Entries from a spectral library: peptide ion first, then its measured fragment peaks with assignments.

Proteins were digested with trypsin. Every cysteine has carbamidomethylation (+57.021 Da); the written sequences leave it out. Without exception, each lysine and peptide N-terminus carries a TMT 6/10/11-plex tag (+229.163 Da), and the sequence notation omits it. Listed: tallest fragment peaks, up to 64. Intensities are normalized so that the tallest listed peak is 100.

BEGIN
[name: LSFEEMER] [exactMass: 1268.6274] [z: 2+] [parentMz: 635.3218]
mz           I(rel)       Ion
110.071      19
112.087      5            imm. R-NH3
115.087      4
116.071      7
120.081      21           imm. F
136.075      12
155.081      6
158.093      9            y1-NH3
175.119      37           y1
175.156      7
178.053      5
185.092      4
188.159      11
197.128      4
210.025      5
219.146      9
226.119      4
229.167      4
230.170      100          intact tag
248.180      16
268.128      8
286.138      8
315.258      13           a1
322.165      13
343.254      14           b1
350.188      9
360.197      7
376.275      27
430.286      8            b2
435.201      10           y3
442.323      4
463.308      5
489.360      7
490.317      9
499.345      6
519.130      5
538.268      4
546.271      36
555.371      5
564.243      7            y4
577.353      10           b3
643.323      12
644.340      5
678.403      4            a4
683.463      4
692.418      4
706.395      21           b4
742.390      9
752.412      4
772.476      5
781.223      9
807.441      6            a5
813.432      5
829.451      4
835.438      24           b5
840.357      4            y6
927.383      10           y7
1040.469     4
1095.507     5
1096.497     3
1111.503     10
1113.511     15
1114.408     5
1114.642     3
END
Estimated probability: 99%

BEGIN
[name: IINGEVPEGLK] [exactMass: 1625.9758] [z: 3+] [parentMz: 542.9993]
mz           I(rel)       Ion
110.071      17
111.044      5
115.021      4
120.081      32
133.086      17
136.076      4
141.102      4
155.070      6
160.042      5
166.998      6
169.133      8            internal VP-CO
173.149      4
175.119      5
175.157      4
187.071      4            internal GE
197.128      7            internal VP
199.107      38           internal PE-CO
226.119      4
227.102      26           internal PE
230.170      60           intact tag
248.180      16
261.155      6
276.018      5
284.123      10           internal PEG
301.206      8
315.259      13           a1
343.254      33           b1
370.710      4
376.275      58           y1
377.736      6            y5-H2O^2
386.741      18           y5^2
400.276      4
414.290      7
429.265      6
456.338      27           b2
475.343      4
487.272      4
489.359      12           y2
500.303      6
529.317      52
546.380      79           y3
570.378      18           b3
599.408      4            a4
627.402      34           b4
648.391      6
657.367      5
657.415      6            y4-H2O
675.424      37           y4
676.377      17
677.390      6
714.395      5
720.353      6
728.449      38           a5
738.365      5
740.415      12
756.367      5
756.444      100          b5
758.425      15
772.476      34           y5
789.469      4
827.514      8            a6
840.347      5
855.508      13           b6
954.544      4
END
Estimated probability: 99%

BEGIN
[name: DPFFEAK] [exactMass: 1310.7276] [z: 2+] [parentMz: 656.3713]
mz           I(rel)       Ion
110.072      8
120.081      24           imm. F
136.076      1
157.132      2
159.133      1
160.043      1
173.150      3
175.156      6
178.053      5
186.153      3
188.160      9
210.025      8
214.555      3
217.134      10           internal PF-CO
230.170      64           intact tag
245.128      11           internal PF
247.197      1
248.181      14
249.124      2            internal FE-CO
262.057      2
270.109      2
273.212      32
277.118      6            internal FE
290.187      1
291.188      1
295.143      1            internal FF
313.244      1
345.197      100          b1
348.155      2            internal FEA
360.156      1
376.276      29           y1
392.197      4            internal PFF
442.250      6            b2
447.313      34           y2
493.244      1
521.240      5            internal PFFE
543.353      3
544.979      3
545.314      1
558.346      3            y3-H2O
561.324      8            a3
564.283      1
576.355      18           y3
589.318      11           b3
592.278      2            internal PFFEA
708.391      9            a4
723.423      19           y4
736.386      8            b4
738.383      2
809.420      3
810.419      5
811.420      6
837.433      4            a5
865.428      13           b5
870.492      5            y5
936.469      4            b6
949.533      1            y6-H2O
954.480      3
967.544      46           y6
1082.569     3
1137.588     1
1153.608     4
1154.609     9
1155.611     11
END
Estimated probability: 99%

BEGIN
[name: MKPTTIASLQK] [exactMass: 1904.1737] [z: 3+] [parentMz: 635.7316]
mz           I(rel)       Ion
110.071      13
120.081      5
133.086      6
157.132      5
173.128      6            internal SL-CO
175.119      8
175.156      6
178.053      6
188.159      7
201.122      4            internal SL
210.025      5
214.436      4
214.449      16
230.170      100          intact tag
248.180      19
282.144      4
313.243      6
333.215      8            a1
345.740      16
359.737      20           b2^2
361.209      13           b1
376.275      55           y1
378.237      5
444.790      11           y6^2
458.787      18           b4^2
463.305      6
473.330      5
487.299      23
488.309      4
495.314      25           y7^2
500.305      10           b5-H2O^2
504.333      37           y2
509.311      50           b5^2
529.842      4
534.346      4
551.854      21
561.342      5
562.341      7
565.354      7
565.853      32           b6^2
587.374      4
601.371      27           b7^2
617.415      16           y3
621.388      5
630.060      4            parent-NH3^3
644.887      18           b8^2
690.471      6            a2
692.925      5
704.449      29           y4
714.374      4
718.467      10           b2
772.991      5            y10^2
773.490      6            y10^2 13C
775.485      41           y5
866.518      5
874.027      8
874.531      19
875.031      30
888.568      7            y6
973.587      5
989.611      4            y7
1017.614     4            b5
1130.700     5            b6
1187.710     12           y9
END
Estimated probability: 99%